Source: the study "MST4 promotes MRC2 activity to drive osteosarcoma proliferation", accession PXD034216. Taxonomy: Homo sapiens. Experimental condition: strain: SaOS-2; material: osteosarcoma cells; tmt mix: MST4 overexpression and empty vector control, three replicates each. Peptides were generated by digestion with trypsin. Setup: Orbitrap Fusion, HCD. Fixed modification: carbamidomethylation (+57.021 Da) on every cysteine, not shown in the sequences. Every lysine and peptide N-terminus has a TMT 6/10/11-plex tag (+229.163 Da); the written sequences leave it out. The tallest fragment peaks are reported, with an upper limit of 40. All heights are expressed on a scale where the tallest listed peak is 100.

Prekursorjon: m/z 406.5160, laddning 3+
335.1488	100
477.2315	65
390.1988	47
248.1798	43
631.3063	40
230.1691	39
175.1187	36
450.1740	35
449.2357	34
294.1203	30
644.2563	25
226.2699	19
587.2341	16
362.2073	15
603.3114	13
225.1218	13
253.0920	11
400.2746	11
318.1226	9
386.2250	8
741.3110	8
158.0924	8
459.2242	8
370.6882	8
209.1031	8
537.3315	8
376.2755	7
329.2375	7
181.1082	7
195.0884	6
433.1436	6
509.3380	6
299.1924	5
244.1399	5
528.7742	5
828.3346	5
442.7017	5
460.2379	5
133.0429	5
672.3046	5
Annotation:
- y1 +R, 175.1187
- y2 +C, 335.1488
- y3 +D, 450.1740
- y4 +H, 587.2341
- y4²⁺, 294.1203
- y5 +G, 644.2563
- y6 +P, 741.3110
- y7 +S, 828.3346
- b1 +C, 390.1988
- b2 +S, 477.2315
- b4 +PG, 631.3063
- y1-NH3, 158.0924
- y2-NH3, 318.1226
- b2-H2O, 459.2242
- a1, 362.2073
- a2, 449.2357
- a4, 603.3114
- internal GH, 195.0884
- internal HD, 253.0920
- immonium C(cam), 133.0429
- whole tag, 230.1691
Likeliest peptide: CSPGHDCR [0.99]
Calculated mass: 1216.5280 Da
Precursor error: -1.5 ppm
Backbone bonds with an ion: 7 of 7
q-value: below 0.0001
From protein: Cell cycle progression protein 1 (CCPG1, Q9ULG6)
Order taken from the database: none